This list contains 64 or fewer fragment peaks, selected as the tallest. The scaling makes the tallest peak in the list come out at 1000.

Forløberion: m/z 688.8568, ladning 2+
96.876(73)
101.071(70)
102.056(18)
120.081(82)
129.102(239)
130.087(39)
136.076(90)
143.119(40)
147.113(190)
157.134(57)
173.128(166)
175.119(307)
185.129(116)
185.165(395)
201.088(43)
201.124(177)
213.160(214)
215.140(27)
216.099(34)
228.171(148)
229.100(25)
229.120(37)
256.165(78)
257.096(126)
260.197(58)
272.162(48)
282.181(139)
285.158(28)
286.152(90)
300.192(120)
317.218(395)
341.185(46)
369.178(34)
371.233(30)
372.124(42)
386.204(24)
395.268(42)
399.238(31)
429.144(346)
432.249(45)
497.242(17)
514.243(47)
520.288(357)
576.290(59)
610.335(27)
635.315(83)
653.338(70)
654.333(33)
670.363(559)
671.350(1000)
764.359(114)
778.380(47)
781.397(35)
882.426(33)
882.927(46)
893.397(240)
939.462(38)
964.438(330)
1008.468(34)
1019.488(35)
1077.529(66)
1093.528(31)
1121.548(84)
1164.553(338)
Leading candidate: LAVEQM(+15.99)LGALC(+57.02)R, probability 90%
Elemental formula: C57H101N17O18S2; Mass error: +2.8 ppm; Backbone bonds with an ion: 4 of 11; Order not fixed by the main ion series: L1-A2, E4-L7, G8-C11
Peak annotations: 101.071 = imm Q, 102.056 = imm E, 157.134 = a2, 175.119 = y1, 185.129 = b2, 576.290 = y5, 1093.528 = y9

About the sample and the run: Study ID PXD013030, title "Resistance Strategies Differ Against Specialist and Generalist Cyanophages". Sample details: organism: Synechococcus; treatment: cyanophage infection. Cleavage enzyme: trypsin. Setup: Q Exactive, HCD.